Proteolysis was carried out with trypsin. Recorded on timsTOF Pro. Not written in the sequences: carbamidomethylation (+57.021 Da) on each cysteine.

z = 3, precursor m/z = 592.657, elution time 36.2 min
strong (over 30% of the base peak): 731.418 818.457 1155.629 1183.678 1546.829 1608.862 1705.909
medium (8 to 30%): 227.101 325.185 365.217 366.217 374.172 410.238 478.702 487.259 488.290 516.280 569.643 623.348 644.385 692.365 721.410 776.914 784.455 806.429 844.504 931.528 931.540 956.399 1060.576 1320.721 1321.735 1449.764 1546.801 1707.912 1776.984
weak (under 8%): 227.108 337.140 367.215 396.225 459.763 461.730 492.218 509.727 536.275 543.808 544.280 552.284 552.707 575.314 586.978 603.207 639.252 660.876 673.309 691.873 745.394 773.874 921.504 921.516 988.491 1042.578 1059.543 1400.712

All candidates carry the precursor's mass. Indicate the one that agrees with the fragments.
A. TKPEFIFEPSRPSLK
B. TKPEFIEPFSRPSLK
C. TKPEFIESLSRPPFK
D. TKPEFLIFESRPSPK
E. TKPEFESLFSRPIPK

Choose C, TKPEFIESLSRPPFK.

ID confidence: 90%
Fragment ions: 366.217 y(6)^2 | 374.172 internal PEF | 487.259 internal PEFI | 488.290 y(4) | 516.280 y(13)^3 | 586.978 parent-NH3^3 | 644.385 y(5) | 660.876 y(11)^2 | 731.418 y(6) | 806.429 b(14)-H2O^2 | 844.504 y(7) | 931.540 y(8) | 1042.578 y(9)-H2O | 1060.576 y(9) | 1320.721 y(11) | 1321.735 y(11)+i | 1449.764 y(12) | 1546.829 y(13)